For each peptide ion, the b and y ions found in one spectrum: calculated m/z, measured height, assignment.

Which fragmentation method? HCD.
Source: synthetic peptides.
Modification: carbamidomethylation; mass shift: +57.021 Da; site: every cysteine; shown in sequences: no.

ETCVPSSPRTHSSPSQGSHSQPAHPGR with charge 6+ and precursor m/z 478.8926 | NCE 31
{165.1002, 15} [y3(2+)]
{175.1190, 11} [y1]
{231.0975, 4} [b2]
{232.1404, 8} [y2]
{233.6297, 9} [y4(2+)]
{317.6746, 17} [y6(2+)]
{329.1932, 100} [y3]
{329.5020, 8} [y9(3+)]
{358.5127, 1} [y10(3+)]
{377.5198, 3} [y11(3+)]
{391.1282, 1} [b3]
{420.2060, 1} [y12(3+)]
{425.2199, 5} [y8(2+)]
{449.2167, 4} [y13(3+)]
{466.2521, 25} [y4]
{481.5676, 30} [y14(3+)]
{493.7494, 12} [y9(2+)]
{510.5783, 3} [y15(3+)]
{537.2892, 9} [y5]
{539.5890, 3} [y16(3+)]
{558.2611, 3} [b10(2+)]
{565.7761, 13} [y11(2+)]
{629.8054, 6} [y12(2+)]
{634.3420, 64} [y6]
{673.3214, 16} [y13(2+)]
{703.3425, 10} [y20(3+)]
{721.8478, 32} [y14(2+)]
{732.3531, 8} [y21(3+)]
{761.3638, 20} [y22(3+)]
{762.4006, 12} [y7]
{765.3638, 9} [y15(2+)]
{808.8798, 4} [y16(2+)]
{849.4326, 11} [y8]

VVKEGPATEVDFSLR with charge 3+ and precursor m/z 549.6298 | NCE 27
{175.1190, 5} [y1]
{199.1441, 22} [b2]
{261.6554, 2} [y4(2+)]
{288.2030, 4} [y2]
{305.6816, 2} [b6(2+)]
{319.1689, 2} [y5(2+)]
{327.2391, 1} [b3]
{341.2001, 3} [b7(2+)]
{368.7030, 7} [y6(2+)]
{375.2350, 21} [y3]
{391.7240, 5} [b8(2+)]
{456.2453, 15} [b9(2+)]
{483.7482, 4} [y8(2+)]
{505.7795, 2} [b10(2+)]
{513.3031, 4} [b5]
{519.2667, 1} [y9(2+)]
{522.3035, 42} [y4]
{563.2930, 3} [b11(2+)]
{567.7931, 3} [y10(2+)]
{596.3038, 1} [y11(2+)]
{637.3304, 100} [y5]
{660.8251, 1} [y12(2+)]
{681.3930, 11} [b7]
{724.8726, 49} [y13(2+)]
{736.3988, 54} [y6]
{774.4069, 15} [y14(2+)]
{782.4407, 7} [b8]
{865.4414, 19} [y7]
{911.4833, 22} [b9]
{966.4891, 7} [y8]
{1010.5517, 1} [b10]
{1037.5262, 2} [y9]
{1125.5786, 1} [b11]
{1134.5790, 1} [y10]
{1191.6005, 2} [y11]
{1320.6431, 1} [y12]

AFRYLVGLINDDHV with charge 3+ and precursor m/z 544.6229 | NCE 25
{118.0863, 1} [y1]
{219.1128, 1} [b2]
{255.1452, 6} [y2]
{300.1246, 3} [y5(2+)]
{326.1843, 6} [b5(2+)]
{356.6667, 29} [y6(2+)]
{370.1721, 6} [y3]
{375.2139, 1} [b3]
{375.7185, 4} [b6(2+)]
{404.2292, 7} [b7(2+)]
{413.2087, 5} [y7(2+)]
{441.7194, 5} [y8(2+)]
{460.7713, 21} [b8(2+)]
{485.1991, 13} [y4]
{491.2536, 3} [y9(2+)]
{517.3133, 2} [b9(2+)]
{538.2772, 1} [b4]
{599.2420, 100} [y5]
{651.3613, 26} [b5]
{707.3779, 2} [y12(2+)]
{712.3260, 67} [y6]
{750.4297, 25} [b6]
{780.9121, 1} [y13(2+)]
{807.4512, 45} [b7]
{825.4101, 7} [y7]
{882.4316, 33} [y8]
{920.5353, 63} [b8]
{981.5000, 2} [y9]
{1033.6193, 2} [b9]

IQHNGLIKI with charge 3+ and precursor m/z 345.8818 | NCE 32
{132.1019, 29} [y1]
{260.1969, 100} [y2]
{373.2809, 17} [y3]
{379.2088, 14} [b3]
{397.7478, 7} [y7(2+)]
{452.7718, 5} [b8(2+)]
{550.2732, 36} [b5]
{657.4294, 7} [y6]
{663.3573, 17} [b6]